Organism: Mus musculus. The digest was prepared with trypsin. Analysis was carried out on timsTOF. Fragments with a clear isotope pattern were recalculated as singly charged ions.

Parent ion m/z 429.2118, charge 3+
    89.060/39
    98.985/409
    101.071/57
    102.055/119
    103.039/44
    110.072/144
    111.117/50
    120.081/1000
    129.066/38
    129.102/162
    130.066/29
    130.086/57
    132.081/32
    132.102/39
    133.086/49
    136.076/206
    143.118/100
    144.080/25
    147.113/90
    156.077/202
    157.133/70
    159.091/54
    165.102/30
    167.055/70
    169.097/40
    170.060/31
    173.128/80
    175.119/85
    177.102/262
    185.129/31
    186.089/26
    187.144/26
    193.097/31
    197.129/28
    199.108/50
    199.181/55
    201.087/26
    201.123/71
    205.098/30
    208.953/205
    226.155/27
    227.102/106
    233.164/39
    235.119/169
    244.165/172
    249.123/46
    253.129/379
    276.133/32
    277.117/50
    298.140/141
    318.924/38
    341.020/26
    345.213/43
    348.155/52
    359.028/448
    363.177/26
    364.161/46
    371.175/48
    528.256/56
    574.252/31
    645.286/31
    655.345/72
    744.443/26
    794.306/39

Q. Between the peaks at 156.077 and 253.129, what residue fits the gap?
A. The gap comes to 97.052. The residue that fits is proline (P), residue mass 97.053.

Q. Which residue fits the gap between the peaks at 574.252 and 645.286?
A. Observed 71.034, residue mass 71.037, matched to alanine (A).

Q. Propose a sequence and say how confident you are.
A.
1. FEAPEALFQPH | 0.99

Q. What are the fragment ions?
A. imm. F (120.081) | y2 (253.129) | y1 (156.077) | y2-H2O (235.119) | imm. H (110.072) | internal-EAP (298.140) | imm. E (102.055) | imm. Q (101.071) | y4 (528.256) | b3 (348.155) | b2 (277.117) | a2 (249.123) | y3-NH3 (364.161) | b5 (574.252) | b6 (645.286) | y3-H2O (363.177)

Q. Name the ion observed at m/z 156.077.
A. The peak at m/z 156.077 comes from y1, that is, the last residue (H), charge 1+.